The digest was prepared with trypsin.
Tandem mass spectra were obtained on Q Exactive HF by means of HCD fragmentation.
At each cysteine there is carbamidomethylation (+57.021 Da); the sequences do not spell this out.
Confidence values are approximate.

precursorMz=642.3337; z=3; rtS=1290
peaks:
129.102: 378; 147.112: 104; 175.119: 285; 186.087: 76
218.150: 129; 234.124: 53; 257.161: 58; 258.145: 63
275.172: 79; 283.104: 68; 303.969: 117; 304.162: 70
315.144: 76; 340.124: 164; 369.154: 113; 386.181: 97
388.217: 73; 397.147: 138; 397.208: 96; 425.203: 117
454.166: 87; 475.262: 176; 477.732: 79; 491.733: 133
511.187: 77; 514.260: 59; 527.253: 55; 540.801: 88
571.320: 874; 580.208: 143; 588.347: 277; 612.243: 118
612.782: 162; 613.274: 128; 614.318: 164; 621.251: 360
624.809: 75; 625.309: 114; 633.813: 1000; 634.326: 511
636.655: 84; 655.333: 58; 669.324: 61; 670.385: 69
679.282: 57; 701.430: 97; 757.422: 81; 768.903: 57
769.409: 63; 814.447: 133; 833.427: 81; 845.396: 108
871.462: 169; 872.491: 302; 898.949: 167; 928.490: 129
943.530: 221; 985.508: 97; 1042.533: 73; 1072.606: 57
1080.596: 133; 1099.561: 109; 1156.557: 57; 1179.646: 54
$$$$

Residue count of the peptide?
The peptide is 17 residues long.

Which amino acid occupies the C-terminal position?
Arginine, symbol R.

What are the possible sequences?
* KMEGHYVHAGNIIATQR [99%]

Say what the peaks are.
571.320  y5-NH3
872.491  y8
175.119  y1
588.347  y5
943.530  y9
475.262  y4
898.949  y16^2
612.782  b11^2
491.733  b8^2
1080.596  y10
845.396  b7
701.430  y6
540.801  y10^2
636.655  precursor-NH3^3
833.427  y15^2
186.087  b3-H2O^2
769.409  y14^2 M+1
669.324  b12^2
768.903  y14^2
527.253  b9^2
1179.646  y11
Probable co-eluting peptide: QGGGGGGGSVPGIER, charge 2, m/z 642.82; its peaks: y2 304.162, y6 670.385, y7 757.422, y8 814.447, y9 871.462, y10 928.490, y11 985.508, y12 1042.533